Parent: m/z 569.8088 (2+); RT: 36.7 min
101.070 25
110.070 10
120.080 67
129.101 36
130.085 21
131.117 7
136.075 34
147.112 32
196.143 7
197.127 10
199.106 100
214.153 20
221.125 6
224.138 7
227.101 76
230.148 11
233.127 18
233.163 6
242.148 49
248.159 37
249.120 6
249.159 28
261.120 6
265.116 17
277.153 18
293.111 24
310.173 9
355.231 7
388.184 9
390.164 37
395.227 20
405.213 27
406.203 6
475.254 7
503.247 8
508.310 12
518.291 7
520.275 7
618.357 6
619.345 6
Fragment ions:
mz,ion
147.112,y1
248.159,y2
395.227,y3
508.310,y4
227.101,b2
390.164,b3
503.247,b4
129.101,y1-H2O
130.085,y1-NH3
230.148,y2-H2O
618.357,y5-H2O
619.345,y5-NH3
310.173,y5-NH3 2+
199.106,a2
475.254,a4
214.153,internal IQ-CO
221.125,internal FT-CO
242.148,internal IQ
249.120,internal FT
249.159,internal YI-CO
265.116,internal EY-CO
277.153,internal YI
293.111,internal EY
355.231,internal IQL
405.213,internal YIQ
518.291,internal YIQL
101.070,immonium Q
120.080,immonium F
136.075,immonium Y
Likeliest peptide: PEYIQLFTK 99%
Modified residues: none
Molecular formula: C55H83N11O15
Calculated monoisotopic mass: 1137.6070 Da
Mass error: -3.5 ppm
Share of listed intensity explained: 89%
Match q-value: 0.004
Protein: Myoglobin (CSKR_112293, Q8T6J8)
Organism: Clonorchis sinensis
Peptide ends: one end was not made by the enzyme
Residues the ladder does not order: P1-E2

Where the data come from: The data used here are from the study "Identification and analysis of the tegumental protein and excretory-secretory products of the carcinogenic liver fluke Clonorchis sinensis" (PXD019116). The study covers Rattus norvegicus and Clonorchis sinensis. Conditions of this sample: time: adult stage. Digestion was done with trypsin. Spectrometer: LTQ Orbitrap Elite.